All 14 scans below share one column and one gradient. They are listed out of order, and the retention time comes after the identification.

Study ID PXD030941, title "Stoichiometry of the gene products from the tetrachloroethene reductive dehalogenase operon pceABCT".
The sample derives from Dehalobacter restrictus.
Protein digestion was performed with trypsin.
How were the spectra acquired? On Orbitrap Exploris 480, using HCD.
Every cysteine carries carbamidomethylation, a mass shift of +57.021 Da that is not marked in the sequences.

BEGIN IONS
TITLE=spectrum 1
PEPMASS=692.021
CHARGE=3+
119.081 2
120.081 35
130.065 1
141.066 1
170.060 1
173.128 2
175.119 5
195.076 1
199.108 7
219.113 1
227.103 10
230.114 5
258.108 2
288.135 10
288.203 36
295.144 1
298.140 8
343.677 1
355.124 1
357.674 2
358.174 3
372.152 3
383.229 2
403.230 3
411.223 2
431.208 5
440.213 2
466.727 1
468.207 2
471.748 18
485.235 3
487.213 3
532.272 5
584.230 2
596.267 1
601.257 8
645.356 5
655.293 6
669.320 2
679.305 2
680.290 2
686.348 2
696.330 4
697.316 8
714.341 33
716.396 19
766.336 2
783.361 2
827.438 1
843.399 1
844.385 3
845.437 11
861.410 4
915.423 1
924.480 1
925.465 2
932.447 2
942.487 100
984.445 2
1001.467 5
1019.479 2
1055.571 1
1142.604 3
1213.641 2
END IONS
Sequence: TQQENIFASIPEAIEDIR - high
Peak labels:
175.119  y1
288.203  y2
403.230  y3
532.272  y4
645.356  y5
716.396  y6
845.437  y7
942.487  y8
471.748  y8++
1055.571  y9
1142.604  y10
1213.641  y11
230.114  b2
358.174  b3
487.213  b4
601.257  b5
714.341  b6
861.410  b7
932.447  b8
1019.479  b9
924.480  y8-H2O
925.465  y8-NH3
584.230  b5-NH3
696.330  b6-H2O
697.316  b6-NH3
843.399  b7-H2O
844.385  b7-NH3
915.423  b8-NH3
1001.467  b9-H2O
686.348  parent-NH3+++
199.108  int(PE-CO)
219.113  int(FA)
227.103  int(PE)
258.108  int(QE)
298.140  int(PEA)
372.152  int(QEN)
411.223  int(IPEA)
485.235  int(QENI)
655.293  int(PEAIED)
120.081  immonium F
RT (min): 74.2

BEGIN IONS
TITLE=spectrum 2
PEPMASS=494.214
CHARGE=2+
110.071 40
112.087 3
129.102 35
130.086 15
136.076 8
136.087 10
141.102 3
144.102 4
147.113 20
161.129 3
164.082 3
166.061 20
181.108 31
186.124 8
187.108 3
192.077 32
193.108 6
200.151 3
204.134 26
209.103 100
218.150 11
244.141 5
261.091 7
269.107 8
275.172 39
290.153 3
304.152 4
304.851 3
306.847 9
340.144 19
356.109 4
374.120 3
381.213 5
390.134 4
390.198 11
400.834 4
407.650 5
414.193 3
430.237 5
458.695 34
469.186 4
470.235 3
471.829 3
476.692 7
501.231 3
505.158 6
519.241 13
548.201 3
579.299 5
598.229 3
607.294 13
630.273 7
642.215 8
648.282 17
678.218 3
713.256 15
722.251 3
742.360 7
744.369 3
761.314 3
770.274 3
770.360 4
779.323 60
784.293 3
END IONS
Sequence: AHMEEDAGK - high
Peak labels:
147.113  y1
204.134  y2
275.172  y3
390.198  y4
519.241  y5
648.282  y6
779.323  y7
458.695  y8++
209.103  b2
340.144  b3
469.186  b4
598.229  b5
713.256  b6
784.293  b7
129.102  y1-H2O
130.086  y1-NH3
186.124  y2-H2O
187.108  y2-NH3
501.231  y5-H2O
630.273  y6-H2O
761.314  y7-H2O
181.108  a2
261.091  int(ME)
269.107  int(HM)
356.109  int(EED-H2O)
374.120  int(EED)
390.134  int(MEE)
505.158  int(MEED)
110.071  immonium H
RT (min): 26.3

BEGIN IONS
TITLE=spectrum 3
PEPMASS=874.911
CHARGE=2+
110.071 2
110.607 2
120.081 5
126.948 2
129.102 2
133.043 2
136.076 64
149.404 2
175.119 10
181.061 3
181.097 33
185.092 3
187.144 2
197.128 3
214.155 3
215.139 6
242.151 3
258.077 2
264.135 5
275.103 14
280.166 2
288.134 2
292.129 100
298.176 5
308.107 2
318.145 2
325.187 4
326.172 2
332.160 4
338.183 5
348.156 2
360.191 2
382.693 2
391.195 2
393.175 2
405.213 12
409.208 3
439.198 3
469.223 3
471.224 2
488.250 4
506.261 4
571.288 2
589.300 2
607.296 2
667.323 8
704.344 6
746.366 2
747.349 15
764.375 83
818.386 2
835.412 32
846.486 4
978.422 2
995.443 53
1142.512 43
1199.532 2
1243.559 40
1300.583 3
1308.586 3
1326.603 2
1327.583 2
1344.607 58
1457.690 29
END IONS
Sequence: YQITTFCAPPTMYR - high
Peak labels:
175.119  y1
338.183  y2
469.223  y3
667.323  y5
764.375  y6
835.412  y7
995.443  y8
1142.512  y9
1243.559  y10
1344.607  y11
1457.690  y12
292.129  b2
405.213  b3
506.261  b4
746.366  y6-H2O
747.349  y6-NH3
818.386  y7-NH3
409.208  y7-H2O++
978.422  y8-NH3
1326.603  y11-H2O
1327.583  y11-NH3
275.103  b2-NH3
488.250  b4-H2O
589.300  b5-H2O
264.135  a2
187.144  int(IT-CO)
197.128  int(IT-H2O)
214.155  int(QI-CO)
215.139  int(IT)
242.151  int(QI)
308.107  int(FC)
120.081  immonium F
133.043  immonium C(cam)
136.076  immonium Y
RT (min): 62.0

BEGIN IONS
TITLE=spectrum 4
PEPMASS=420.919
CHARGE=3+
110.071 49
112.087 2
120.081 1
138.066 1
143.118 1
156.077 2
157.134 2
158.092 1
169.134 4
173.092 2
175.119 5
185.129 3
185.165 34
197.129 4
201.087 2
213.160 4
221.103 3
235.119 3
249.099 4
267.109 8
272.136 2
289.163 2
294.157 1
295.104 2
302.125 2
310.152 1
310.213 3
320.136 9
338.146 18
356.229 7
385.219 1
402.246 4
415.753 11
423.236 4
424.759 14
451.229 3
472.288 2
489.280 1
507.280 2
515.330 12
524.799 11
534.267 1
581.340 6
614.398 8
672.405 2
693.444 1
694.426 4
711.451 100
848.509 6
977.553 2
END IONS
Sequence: VIAEHPVLLNR - high
Peak labels:
175.119  y1
289.163  y2
402.246  y3
515.330  y4
614.398  y5
711.451  y6
356.229  y6++
848.509  y7
424.759  y7++
977.553  y8
489.280  y8++
524.799  y9++
581.340  y10++
213.160  b2
158.092  y1-NH3
272.136  y2-NH3
385.219  y3-NH3
694.426  y6-NH3
185.165  a2
157.134  int(IA-CO)
169.134  int(PV-CO)
173.092  int(AE-CO)
185.129  int(IA)
197.129  int(PV)
201.087  int(AE)
235.119  int(HP)
249.099  int(EH-H2O)
267.109  int(EH)
310.213  int(PVL)
320.136  int(AEH-H2O)
338.146  int(AEH)
451.229  int(IAEH)
110.071  immonium H
112.087  immonium R-NH3
RT (min): 49.7

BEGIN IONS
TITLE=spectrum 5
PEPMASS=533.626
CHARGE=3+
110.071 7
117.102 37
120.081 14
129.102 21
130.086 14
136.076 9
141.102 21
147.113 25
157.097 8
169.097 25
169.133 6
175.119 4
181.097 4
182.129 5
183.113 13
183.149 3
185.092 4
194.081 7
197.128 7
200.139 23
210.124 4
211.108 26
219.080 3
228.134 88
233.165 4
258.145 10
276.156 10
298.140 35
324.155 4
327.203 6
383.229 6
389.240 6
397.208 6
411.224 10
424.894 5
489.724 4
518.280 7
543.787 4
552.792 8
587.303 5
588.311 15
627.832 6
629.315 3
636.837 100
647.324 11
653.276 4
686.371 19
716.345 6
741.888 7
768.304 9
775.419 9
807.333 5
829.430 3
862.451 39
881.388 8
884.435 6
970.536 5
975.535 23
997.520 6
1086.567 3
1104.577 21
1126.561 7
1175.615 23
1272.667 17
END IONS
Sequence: VQVPAEISKEELEK - high
Peak labels:
147.113  y1
276.156  y2
389.240  y3
518.280  y4
647.324  y5
775.419  y6
862.451  y7
975.535  y8
1104.577  y9
552.792  y9++
1175.615  y10
588.311  y10++
1272.667  y11
636.837  y11++
424.894  y11+++
686.371  y12++
228.134  b2
327.203  b3
129.102  y1-H2O
130.086  y1-NH3
258.145  y2-H2O
629.315  y5-H2O
1086.567  y9-H2O
543.787  y9-H2O++
627.832  y11-H2O++
741.888  y13-NH3++
210.124  b2-H2O
211.108  b2-NH3
200.139  a2
141.102  int(PA-CO)
169.097  int(PA)
169.133  int(VP-CO)
197.128  int(VP)
298.140  int(PAE)
397.208  int(VPAE)
411.224  int(PAEI)
RT (min): 51.6

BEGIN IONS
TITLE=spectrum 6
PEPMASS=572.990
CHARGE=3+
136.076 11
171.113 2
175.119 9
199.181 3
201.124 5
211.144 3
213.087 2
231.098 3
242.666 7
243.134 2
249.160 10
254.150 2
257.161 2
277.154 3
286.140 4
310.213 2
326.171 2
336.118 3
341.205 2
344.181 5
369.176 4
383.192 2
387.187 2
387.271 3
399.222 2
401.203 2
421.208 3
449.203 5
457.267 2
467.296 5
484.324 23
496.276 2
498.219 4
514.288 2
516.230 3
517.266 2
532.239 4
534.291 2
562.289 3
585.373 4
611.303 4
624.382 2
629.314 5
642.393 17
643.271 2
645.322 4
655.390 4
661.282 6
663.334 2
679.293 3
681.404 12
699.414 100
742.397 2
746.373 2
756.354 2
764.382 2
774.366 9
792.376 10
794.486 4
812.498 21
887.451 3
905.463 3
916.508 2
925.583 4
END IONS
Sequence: IYDGLTELIGGTPLVR - high
Peak labels:
175.119  y1
387.271  y3
484.324  y4
242.666  y4++
585.373  y5
642.393  y6
699.414  y7
812.498  y8
925.583  y9
277.154  b2
449.203  b4
562.289  b5
663.334  b6
792.376  b7
905.463  b8
257.161  y2-NH3
467.296  y4-NH3
624.382  y6-H2O
681.404  y7-H2O
341.205  y7-H2O++
794.486  y8-H2O
645.322  b6-H2O
774.366  b7-H2O
887.451  b8-H2O
249.160  a2
421.208  a4
534.291  a5
764.382  a7
171.113  int(GL)
211.144  int(PL)
213.087  int(TE-H2O)
231.098  int(TE)
243.134  int(EL)
286.140  int(DGL)
310.213  int(PLV)
326.171  int(LTE-H2O)
336.118  int(YDG)
344.181  int(LTE)
387.187  int(DGLT)
401.203  int(GLTE)
457.267  int(LTEL)
136.076  immonium Y
RT (min): 72.9

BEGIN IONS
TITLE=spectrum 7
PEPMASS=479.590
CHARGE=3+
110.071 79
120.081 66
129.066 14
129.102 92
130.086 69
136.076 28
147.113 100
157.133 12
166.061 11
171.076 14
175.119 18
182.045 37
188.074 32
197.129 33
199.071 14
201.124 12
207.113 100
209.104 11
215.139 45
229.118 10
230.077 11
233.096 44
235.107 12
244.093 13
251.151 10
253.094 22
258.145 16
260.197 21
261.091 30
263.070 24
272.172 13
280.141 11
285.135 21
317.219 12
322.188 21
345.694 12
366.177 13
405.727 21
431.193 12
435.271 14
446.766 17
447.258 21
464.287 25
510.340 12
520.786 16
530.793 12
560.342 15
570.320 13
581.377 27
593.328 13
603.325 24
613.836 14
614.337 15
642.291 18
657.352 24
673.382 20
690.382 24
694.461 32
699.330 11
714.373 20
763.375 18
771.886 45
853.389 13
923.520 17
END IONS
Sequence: SFAAHSYILTAQK - high
Peak labels:
147.113  y1
447.258  y4
560.342  y5
923.520  y8
530.793  y9++
235.107  b2
129.102  y1-H2O
130.086  y1-NH3
258.145  y2-NH3
207.113  a2
280.141  int(AAH)
110.071  immonium H
120.081  immonium F
136.076  immonium Y
Probable second peptide in the scan: MEIDNSSVGRHPEFGIK [z=4] - y2 260.197, b2 261.091, y3 317.219, y4 464.287, y5 593.328, y6 690.382
RT (min): 51.2

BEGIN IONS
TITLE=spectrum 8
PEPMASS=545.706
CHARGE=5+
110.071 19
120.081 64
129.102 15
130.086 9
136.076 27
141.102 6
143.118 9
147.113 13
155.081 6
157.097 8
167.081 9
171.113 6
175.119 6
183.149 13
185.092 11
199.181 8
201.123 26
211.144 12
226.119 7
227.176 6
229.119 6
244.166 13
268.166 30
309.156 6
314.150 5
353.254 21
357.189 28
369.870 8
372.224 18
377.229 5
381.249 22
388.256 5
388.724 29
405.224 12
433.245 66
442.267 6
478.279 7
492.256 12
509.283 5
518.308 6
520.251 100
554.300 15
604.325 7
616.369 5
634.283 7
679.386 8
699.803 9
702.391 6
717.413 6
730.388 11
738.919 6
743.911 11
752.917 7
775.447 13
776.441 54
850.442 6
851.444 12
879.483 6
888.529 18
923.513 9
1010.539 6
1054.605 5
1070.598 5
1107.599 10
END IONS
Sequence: RAEYPILNIHPSLLPSFPGLHPQK - high
Peak labels:
147.113  y1
372.224  y3
509.283  y4
679.386  y6
776.441  y7
388.724  y7++
923.513  y8
1010.539  y9
1107.599  y10
554.300  y10++
369.870  y10+++
1054.605  y19++
357.189  b3
520.251  b4
309.156  b5++
730.388  b6
1070.598  b9
752.917  b13++
129.102  y1-H2O
130.086  y1-NH3
492.256  y4-NH3
702.391  y13-NH3++
743.911  b13-H2O++
143.118  int(GL-CO)
155.081  int(PG)
157.097  int(PS-CO)
167.081  int(PS-H2O)
171.113  int(GL)
183.149  int(PI-CO)
185.092  int(PS)
199.181  int(IL-CO)
201.123  int(SL)
211.144  int(PI)
226.119  int(PQ)
227.176  int(IL)
268.166  int(PGL)
405.224  int(PGLH)
478.279  int(LNIH)
110.071  immonium H
120.081  immonium F
136.076  immonium Y
RT (min): 68.2

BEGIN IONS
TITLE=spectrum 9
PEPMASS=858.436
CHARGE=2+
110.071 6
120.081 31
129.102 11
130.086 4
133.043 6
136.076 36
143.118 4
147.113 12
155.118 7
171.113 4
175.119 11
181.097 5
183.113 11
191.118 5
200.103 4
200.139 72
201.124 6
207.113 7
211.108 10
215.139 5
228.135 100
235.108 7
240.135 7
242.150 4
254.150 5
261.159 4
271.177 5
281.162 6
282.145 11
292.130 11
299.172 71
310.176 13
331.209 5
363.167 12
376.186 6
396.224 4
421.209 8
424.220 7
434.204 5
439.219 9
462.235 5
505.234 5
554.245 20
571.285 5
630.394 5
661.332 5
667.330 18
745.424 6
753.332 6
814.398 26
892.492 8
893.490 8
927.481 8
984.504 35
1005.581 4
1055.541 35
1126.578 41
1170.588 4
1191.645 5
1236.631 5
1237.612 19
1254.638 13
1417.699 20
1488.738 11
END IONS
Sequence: NLAYQAAGLFLDEYK - high
Peak labels:
147.113  y1
310.176  y2
439.219  y3
554.245  y4
667.330  y5
814.398  y6
927.481  y7
984.504  y8
1055.541  y9
1126.578  y10
1254.638  y11
1417.699  y12
1488.738  y13
228.135  b2
299.172  b3
462.235  b4
661.332  b6
129.102  y1-H2O
130.086  y1-NH3
421.209  y3-H2O
1236.631  y11-H2O
1237.612  y11-NH3
211.108  b2-NH3
281.162  b3-H2O
282.145  b3-NH3
200.139  a2
271.177  a3
143.118  int(GL-CO)
171.113  int(GL)
200.103  int(QA)
207.113  int(AY-CO)
235.108  int(AY)
242.150  int(AGL)
261.159  int(LF)
292.130  int(YQ)
363.167  int(AYQ)
376.186  int(FLD)
434.204  int(AYQA)
120.081  immonium F
136.076  immonium Y
RT (min): 71.5

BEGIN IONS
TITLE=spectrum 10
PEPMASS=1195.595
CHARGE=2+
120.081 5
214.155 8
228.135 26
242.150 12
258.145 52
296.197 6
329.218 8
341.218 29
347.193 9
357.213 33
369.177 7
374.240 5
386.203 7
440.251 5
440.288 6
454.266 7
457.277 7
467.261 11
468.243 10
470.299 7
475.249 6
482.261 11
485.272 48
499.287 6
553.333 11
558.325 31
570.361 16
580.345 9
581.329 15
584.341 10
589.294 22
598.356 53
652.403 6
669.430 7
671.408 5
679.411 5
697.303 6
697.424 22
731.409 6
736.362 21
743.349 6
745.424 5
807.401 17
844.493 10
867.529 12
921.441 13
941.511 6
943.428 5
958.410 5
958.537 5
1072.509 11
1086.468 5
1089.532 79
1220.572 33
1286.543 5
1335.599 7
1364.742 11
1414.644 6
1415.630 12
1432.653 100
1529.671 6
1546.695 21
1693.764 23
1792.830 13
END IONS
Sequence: SGIVQIVFNPDMPANAFNQAEK - high
Peak labels:
347.193  y3
475.249  y4
589.294  y5
736.362  y6
807.401  y7
921.441  y8
1089.532  y10
1220.572  y11
1335.599  y12
1432.653  y13
1546.695  y14
1693.764  y15
1792.830  y16
258.145  b3
357.213  b4
485.272  b5
598.356  b6
697.424  b7
844.493  b8
958.537  b9
1072.509  y10-NH3
1414.644  y13-H2O
1415.630  y13-NH3
1529.671  y14-NH3
467.261  b5-H2O
468.243  b5-NH3
580.345  b6-H2O
581.329  b6-NH3
679.411  b7-H2O
941.511  b9-NH3
329.218  a4
457.277  a5
570.361  a6
669.430  a7
214.155  int(QI-CO)
228.135  int(VQ)
242.150  int(QI)
341.218  int(IVQ)
440.288  int(VQIV)
120.081  immonium F
RT (min): 71.8

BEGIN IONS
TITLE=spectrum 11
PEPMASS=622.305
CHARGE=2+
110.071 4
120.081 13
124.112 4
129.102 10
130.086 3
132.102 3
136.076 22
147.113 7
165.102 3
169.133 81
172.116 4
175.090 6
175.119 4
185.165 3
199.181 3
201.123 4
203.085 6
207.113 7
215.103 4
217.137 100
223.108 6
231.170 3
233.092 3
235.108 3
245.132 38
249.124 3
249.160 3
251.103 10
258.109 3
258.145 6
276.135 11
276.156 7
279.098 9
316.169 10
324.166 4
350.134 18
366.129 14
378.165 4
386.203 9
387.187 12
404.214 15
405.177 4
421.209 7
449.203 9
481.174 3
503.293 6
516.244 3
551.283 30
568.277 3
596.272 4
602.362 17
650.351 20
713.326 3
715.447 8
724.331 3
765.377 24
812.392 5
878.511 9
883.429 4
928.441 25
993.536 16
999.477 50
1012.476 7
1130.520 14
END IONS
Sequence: IMAYDVFQEK - high
Peak labels:
147.113  y1
276.156  y2
404.214  y3
551.283  y4
650.351  y5
765.377  y6
928.441  y7
999.477  y8
1130.520  y9
245.132  b2
316.169  b3
129.102  y1-H2O
130.086  y1-NH3
258.145  y2-H2O
386.203  y3-H2O
387.187  y3-NH3
217.137  a2
175.090  int(MA-CO)
203.085  int(MA)
207.113  int(AY-CO)
215.103  int(DV)
235.108  int(AY)
251.103  int(YD-CO)
258.109  int(QE)
276.135  int(FQ)
279.098  int(YD)
350.134  int(AYD)
378.165  int(YDV)
405.177  int(FQE)
449.203  int(AYDV)
481.174  int(MAYD)
120.081  immonium F
136.076  immonium Y
RT (min): 59.7

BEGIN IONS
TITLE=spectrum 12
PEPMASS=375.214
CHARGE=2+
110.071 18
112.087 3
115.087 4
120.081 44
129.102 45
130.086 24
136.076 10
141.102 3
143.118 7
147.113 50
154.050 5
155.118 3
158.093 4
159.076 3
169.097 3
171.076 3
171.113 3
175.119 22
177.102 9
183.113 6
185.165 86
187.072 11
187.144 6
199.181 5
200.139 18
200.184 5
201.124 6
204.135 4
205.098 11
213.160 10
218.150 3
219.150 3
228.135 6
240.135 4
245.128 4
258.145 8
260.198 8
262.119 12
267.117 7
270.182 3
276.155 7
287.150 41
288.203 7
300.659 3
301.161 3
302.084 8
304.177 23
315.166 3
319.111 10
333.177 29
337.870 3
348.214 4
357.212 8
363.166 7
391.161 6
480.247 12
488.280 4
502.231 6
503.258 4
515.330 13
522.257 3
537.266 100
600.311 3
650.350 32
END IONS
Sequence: VIGFGEK - high
Peak labels:
147.113  y1
276.155  y2
333.177  y3
480.247  y4
537.266  y5
650.350  y6
213.160  b2
270.182  b3
129.102  y1-H2O
130.086  y1-NH3
258.145  y2-H2O
315.166  y3-H2O
185.165  a2
143.118  int(IG-CO)
159.076  int(GE-CO)
171.113  int(IG)
177.102  int(GF-CO)
187.072  int(GE)
205.098  int(GF)
262.119  int(GFG)
391.161  int(GFGE)
120.081  immonium F
RT (min): 47.5

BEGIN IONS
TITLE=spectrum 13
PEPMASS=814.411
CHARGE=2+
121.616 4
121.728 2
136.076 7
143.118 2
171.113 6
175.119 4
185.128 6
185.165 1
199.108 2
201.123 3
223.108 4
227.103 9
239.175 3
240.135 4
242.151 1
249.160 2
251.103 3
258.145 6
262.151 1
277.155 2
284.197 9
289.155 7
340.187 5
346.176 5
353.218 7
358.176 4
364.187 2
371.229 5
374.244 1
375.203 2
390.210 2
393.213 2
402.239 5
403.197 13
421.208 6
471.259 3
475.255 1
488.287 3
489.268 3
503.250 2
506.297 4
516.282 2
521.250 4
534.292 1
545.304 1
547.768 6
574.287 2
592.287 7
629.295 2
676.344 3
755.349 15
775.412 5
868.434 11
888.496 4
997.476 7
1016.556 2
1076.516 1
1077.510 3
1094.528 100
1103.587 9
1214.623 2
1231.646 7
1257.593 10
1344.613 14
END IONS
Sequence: LGISYPEIYAMQSR - high
Peak labels:
175.119  y1
262.151  y2
390.210  y3
521.250  y4
592.287  y5
755.349  y6
868.434  y7
997.476  y8
1094.528  y9
547.768  y9++
1257.593  y10
629.295  y10++
1344.613  y11
171.113  b2
284.197  b3
371.229  b4
534.292  b5
1076.516  y9-H2O
1077.510  y9-NH3
353.218  b4-H2O
516.282  b5-H2O
143.118  a2
506.297  a5
199.108  int(PE-CO)
201.123  int(IS)
223.108  int(SY-CO)
227.103  int(PE)
240.135  int(GIS-H2O)
249.160  int(IY-CO)
251.103  int(SY)
258.145  int(GIS)
277.155  int(IY)
340.187  int(PEI)
346.176  int(ISY-H2O)
364.187  int(ISY)
421.208  int(GISY)
503.250  int(YPEI)
574.287  int(PEIYA)
136.076  immonium Y
Probable second peptide in the scan: LAVIQSQIVMEQIR [z=2] - b2 185.128, y4 545.304, y5 676.344, y6 775.412, y7 888.496, y8 1016.556, y9 1103.587, y10 1231.646
RT (min): 64.7

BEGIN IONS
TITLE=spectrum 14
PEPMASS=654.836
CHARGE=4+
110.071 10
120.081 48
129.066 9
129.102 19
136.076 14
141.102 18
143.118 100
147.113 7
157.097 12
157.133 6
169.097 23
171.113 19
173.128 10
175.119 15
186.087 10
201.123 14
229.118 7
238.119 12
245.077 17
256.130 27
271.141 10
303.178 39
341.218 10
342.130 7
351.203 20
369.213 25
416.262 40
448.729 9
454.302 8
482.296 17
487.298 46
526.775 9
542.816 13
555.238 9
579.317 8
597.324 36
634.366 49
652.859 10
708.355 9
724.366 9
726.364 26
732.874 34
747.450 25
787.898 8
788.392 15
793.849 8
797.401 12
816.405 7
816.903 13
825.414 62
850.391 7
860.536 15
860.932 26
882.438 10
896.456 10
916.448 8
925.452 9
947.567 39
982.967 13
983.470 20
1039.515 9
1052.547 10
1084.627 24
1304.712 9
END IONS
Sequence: GIPASLLDEAGQCGYHSLLFALGAR - high
Peak labels:
175.119  y1
303.178  y3
416.262  y4
487.298  y5
634.366  y6
747.450  y7
860.536  y8
947.567  y9
1084.627  y10
542.816  y10++
1304.712  y12
652.859  y12++
732.874  y13++
825.414  y15++
860.932  y16++
925.452  y17++
982.967  y18++
1039.515  y19++
171.113  b2
724.366  y13-NH3++
787.898  y14-H2O++
788.392  y14-NH3++
816.405  y15-H2O++
816.903  y15-NH3++
916.448  y17-H2O++
983.470  b19-NH3++
143.118  a2
129.066  int(AG)
141.102  int(PA-CO)
169.097  int(PA)
173.128  int(SL-CO)
186.087  int(GQ)
201.123  int(SL)
229.118  int(LD)
238.119  int(PAS-H2O)
245.077  int(DE)
256.130  int(PAS)
369.213  int(IPAS)
482.296  int(PASLL)
597.324  int(PASLLD)
110.071  immonium H
120.081  immonium F
136.076  immonium Y
RT (min): 74.6